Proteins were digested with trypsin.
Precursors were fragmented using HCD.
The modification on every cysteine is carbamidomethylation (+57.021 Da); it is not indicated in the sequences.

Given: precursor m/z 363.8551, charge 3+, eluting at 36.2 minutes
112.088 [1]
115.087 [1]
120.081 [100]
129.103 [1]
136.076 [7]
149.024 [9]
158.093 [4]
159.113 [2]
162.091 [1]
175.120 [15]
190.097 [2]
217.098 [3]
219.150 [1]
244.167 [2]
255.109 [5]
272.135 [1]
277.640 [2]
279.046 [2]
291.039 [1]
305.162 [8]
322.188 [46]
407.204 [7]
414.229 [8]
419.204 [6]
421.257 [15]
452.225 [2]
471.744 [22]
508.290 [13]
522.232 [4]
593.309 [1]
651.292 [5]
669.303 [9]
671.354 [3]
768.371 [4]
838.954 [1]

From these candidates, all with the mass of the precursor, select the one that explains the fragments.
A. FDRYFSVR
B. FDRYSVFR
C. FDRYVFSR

B, FDRYSVFR. Matches among the b and y ions: 6 for A, 10 for B and 6 for C.

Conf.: confident, 99%
Assignments: [(175.120, "y1"), (322.188, "y2"), (421.257, "y3"), (508.290, "y4"), (671.354, "y5"), (414.229, "y6^2"), (471.744, "y7^2"), (419.204, "b3"), (669.303, "b5"), (768.371, "b6"), (158.093, "y1-NH3"), (305.162, "y2-NH3"), (651.292, "b5-H2O"), (272.135, "internal DR"), (407.204, "internal RYS"), (522.232, "internal DRYS"), (112.088, "imm(R-NH3)"), (120.081, "imm(F)"), (136.076, "imm(Y)")]